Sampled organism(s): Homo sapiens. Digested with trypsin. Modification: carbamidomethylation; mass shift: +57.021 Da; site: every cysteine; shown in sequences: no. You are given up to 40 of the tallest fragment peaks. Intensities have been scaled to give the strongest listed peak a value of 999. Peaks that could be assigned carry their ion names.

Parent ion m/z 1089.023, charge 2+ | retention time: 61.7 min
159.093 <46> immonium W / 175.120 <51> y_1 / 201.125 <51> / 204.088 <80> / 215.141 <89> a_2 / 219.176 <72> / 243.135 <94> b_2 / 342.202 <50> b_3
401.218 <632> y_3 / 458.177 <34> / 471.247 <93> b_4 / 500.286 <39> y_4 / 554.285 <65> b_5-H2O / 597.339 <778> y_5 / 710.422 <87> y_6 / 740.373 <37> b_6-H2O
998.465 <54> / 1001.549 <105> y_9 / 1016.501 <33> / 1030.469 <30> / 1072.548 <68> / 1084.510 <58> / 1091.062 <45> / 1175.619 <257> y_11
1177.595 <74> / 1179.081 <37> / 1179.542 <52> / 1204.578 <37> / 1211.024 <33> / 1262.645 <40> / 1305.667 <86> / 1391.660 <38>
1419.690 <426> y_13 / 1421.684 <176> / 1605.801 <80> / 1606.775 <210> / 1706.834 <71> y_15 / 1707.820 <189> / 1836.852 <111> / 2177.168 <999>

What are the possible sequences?
EIVETWDESSGSFLPVPER (99%)

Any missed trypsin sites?
No.

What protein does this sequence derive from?
Collagen alpha-1(VII) chain (COL7A1, Q02388), residues 1958 to 1976.

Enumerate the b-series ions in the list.
b2, b3 and b4.